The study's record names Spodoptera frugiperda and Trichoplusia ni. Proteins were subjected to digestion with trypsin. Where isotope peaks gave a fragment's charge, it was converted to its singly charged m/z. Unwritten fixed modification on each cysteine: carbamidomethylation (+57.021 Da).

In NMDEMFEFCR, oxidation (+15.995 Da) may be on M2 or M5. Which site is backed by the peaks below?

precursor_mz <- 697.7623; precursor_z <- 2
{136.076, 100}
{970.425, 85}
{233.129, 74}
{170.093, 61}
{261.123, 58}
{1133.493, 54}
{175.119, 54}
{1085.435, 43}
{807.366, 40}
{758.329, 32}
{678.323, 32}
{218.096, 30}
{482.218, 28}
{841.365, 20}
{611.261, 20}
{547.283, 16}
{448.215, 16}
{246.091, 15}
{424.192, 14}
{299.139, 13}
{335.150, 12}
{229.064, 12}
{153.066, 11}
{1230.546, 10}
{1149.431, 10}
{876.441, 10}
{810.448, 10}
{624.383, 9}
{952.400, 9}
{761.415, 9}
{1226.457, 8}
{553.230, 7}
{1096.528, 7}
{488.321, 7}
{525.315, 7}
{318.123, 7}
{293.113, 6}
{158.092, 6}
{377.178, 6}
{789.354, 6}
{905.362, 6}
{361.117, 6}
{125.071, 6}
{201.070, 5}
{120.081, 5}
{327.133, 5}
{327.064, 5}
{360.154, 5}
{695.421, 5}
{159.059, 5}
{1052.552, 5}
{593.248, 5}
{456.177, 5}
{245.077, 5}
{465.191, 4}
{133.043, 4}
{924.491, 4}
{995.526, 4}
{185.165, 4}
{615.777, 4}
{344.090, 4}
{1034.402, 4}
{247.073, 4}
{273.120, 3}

M5 is the modified position, so the peptide reads NMDEM(ox)FEFCR. There is a fit between b2 at 246.091, y6 at 905.362 and y8 at 1149.431 and M5, and none between b2 at 246.091, y6 at 905.362 and y8 at 1149.431 and M2.

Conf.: 99%
Peak annotations: 120.081 imm(F), 133.043 imm(C(cam)), 158.092 y1-NH3, 175.119 y1, 218.096 a2, 229.064 b2-NH3, 246.091 b2, 318.123 y2-NH3, 335.150 y2, 344.090 b3-NH3, 361.117 b3, 465.191 y3-NH3, 482.218 y3, 593.248 y4-H2O, 611.261 y4, 758.329 y5, 841.365 y6-CH4SO, 905.362 y6, 1034.402 y7, 1085.435 y8-CH4SO, 1149.431 y8